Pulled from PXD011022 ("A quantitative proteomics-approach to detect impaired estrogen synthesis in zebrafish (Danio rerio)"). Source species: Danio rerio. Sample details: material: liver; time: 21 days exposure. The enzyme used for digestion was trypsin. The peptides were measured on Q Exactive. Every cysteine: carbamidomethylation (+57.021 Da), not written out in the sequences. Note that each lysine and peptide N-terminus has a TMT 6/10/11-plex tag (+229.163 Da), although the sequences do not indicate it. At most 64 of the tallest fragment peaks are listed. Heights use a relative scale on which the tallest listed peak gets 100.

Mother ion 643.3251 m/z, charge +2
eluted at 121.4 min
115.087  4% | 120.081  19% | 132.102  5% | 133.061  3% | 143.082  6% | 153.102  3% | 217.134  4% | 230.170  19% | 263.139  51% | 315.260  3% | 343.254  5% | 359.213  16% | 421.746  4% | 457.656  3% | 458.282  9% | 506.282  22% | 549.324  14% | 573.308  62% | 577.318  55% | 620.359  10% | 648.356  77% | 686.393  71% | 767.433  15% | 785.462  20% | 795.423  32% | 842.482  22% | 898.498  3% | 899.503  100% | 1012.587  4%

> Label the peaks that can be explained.
ion	m/z
y2 +PF	263.139
b1 +E	359.213
b2 +F	506.282
b3 +A	577.318
b4 +A	648.356
b5 +F	795.423
a3	549.324
a4	620.359
a5	767.433
AA-CO internal	115.087
AA internal	143.082
F immonium	120.081
intact tag	230.170

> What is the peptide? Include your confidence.
EFAAFPMPF
Certainty: secure, 99%

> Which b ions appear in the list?
b1, b2, b3, b4 and b5.

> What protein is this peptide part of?
Glycine dehydrogenase (Decarboxylating), mitochondrial isoform X1 (gldc, A0AC58JHF1), residues 974 to 982.